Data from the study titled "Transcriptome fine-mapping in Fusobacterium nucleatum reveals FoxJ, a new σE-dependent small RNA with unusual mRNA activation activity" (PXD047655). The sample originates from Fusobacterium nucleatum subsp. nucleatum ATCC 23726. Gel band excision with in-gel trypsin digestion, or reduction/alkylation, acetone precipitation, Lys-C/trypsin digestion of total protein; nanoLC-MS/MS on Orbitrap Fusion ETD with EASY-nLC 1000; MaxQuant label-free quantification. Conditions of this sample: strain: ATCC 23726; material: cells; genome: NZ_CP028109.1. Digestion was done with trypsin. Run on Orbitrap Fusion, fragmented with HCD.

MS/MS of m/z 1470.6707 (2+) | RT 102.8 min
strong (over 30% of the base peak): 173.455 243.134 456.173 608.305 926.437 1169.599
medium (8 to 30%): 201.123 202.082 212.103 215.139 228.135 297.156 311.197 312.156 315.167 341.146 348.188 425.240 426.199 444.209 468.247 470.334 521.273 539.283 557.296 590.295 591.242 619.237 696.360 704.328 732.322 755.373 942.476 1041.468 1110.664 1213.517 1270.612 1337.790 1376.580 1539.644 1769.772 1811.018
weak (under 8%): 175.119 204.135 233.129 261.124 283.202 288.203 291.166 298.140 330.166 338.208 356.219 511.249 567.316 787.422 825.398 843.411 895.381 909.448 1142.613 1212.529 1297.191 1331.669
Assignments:
ion	m/z
y2 +GK	204.135
y3 +S	291.166
y4 +G	348.188
y5 +Y	511.249
y6 +P	608.305
y7 +F	755.373
y9 +GN	926.437
y10 +N[Deamidated]	1041.468
y12 +GD	1213.517
y13 +Y	1376.580
y14 +Y	1539.644
b2 +EL	243.134
b3 +I	356.219
b5 +NS	557.296
y6-H2O	590.295
b3-H2O	338.208
b5-H2O	539.283
a2	215.139
internal GSG	202.082
internal INS-H2O	297.156
internal INS	315.167
internal PNE	341.146
internal PNED	456.173
internal PNEDY	619.237
internal PNEDYI	732.322
Leading candidate: ELINSLPNEDYIYYGDN[Deamidated]GNFPYGSGK - 98%
PTMs: deamidation on N17
Formula: C133H186N30O46
Precursor error: +4.5 ppm
Explained intensity: 52%
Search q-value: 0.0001
From protein: Glutamate racemase (murI, Q8REE6)
Protein positions: 23-48
Protein's organism: Fusobacterium nucleatum
Observed mass: 2939.327 Da
Residues whose order the peaks leave open: E1-L2, N4-S5, L6-I12, G15-D16, G18-N19, G25-K26